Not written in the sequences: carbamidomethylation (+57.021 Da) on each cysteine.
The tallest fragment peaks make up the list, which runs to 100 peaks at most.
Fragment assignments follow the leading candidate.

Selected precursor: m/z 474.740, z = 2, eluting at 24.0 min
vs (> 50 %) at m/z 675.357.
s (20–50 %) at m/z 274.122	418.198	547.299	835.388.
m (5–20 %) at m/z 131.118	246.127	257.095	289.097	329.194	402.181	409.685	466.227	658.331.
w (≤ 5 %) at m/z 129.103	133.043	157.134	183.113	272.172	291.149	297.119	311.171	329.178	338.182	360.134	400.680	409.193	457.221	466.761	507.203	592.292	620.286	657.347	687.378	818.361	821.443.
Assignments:
ion	m/z
y6	675.357
b2	274.122
y7++	418.198
y5	547.299
y7	835.388
y3	329.194
a2	246.127
y7-NH3++	409.685
b3	402.181
y6-NH3	658.331
CQ internal	289.097
precursor-NH3++	466.227
y2	272.172
CQA internal	360.134
b5	620.286
y7-NH3	818.361
y6++	338.182
imm(C(cam))	133.043
a5	592.292
CQAF internal	507.203
Hits:
* LCQAFGPR	99%
Elemental formula: C41H65N13O11S | Calculated mass: 947.4647 Da | Matched intensity: 84% | Neutral mass: 947.465 Da

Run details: Recorded for this sample: run type: standard. Dissociation method: HCD. The peptides are synthetic standards.